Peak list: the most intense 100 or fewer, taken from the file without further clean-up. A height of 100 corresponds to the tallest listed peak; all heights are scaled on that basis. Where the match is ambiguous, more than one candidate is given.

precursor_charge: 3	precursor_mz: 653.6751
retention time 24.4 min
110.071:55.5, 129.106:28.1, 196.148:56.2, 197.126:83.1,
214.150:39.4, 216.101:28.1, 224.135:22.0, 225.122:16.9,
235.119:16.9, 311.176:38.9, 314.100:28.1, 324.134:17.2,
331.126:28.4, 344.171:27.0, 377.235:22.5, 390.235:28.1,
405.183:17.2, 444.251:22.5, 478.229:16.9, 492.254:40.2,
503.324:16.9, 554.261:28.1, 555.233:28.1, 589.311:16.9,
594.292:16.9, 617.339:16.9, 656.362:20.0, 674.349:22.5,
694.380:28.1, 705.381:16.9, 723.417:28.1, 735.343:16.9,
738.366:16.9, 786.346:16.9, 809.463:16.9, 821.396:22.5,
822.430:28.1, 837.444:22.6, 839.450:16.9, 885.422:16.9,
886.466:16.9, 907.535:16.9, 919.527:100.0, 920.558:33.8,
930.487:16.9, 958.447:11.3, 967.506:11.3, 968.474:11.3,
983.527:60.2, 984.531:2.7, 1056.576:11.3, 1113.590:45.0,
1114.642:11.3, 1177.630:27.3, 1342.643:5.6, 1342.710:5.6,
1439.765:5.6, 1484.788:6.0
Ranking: {"QLSQDPIGHPVM(ox)HLSGVK": 0.90}
Modified residues: oxidation on M12; Chemical formula: C85H139N25O26S; Calculated mass: 1958.0044 Da; Precursor error: -0.5 ppm; Share of listed intensity explained: 31%; Cleavages seen: 6 of 17; Source protein: Aldehyde oxidase 1 (AOX1, P80456); Location: 574-591; Residues whose order the peaks leave open: Q1-D5, P6-I7, G8-H9, V11-H13, S15-K18
Fragment ions:
390.235 y4+
503.324 y5+
886.466 y8+
983.527 y9+
1177.630 y11+
589.311 y11++
694.380 y13++
723.417 y7-CH4SO+
1484.788 y14-H2O+
224.135 b2-H2O+
225.122 b2-NH3+
311.176 b3-H2O+
554.261 b5-H2O+
555.233 b5-NH3+
331.126 int(SQD)
110.071 imm(H)
984.531 y9+ 13C

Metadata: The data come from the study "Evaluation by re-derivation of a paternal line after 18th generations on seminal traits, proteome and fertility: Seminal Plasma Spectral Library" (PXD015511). Origin (species): Oryctolagus cuniculus. Conditions of this sample: strain: paternal line R; material: seminal plasma; extract: 1D SDS-PAGE gel slices, in-gel trypsin digest. Proteolytic enzyme: trypsin. Analysis was carried out on TripleTOF 5600.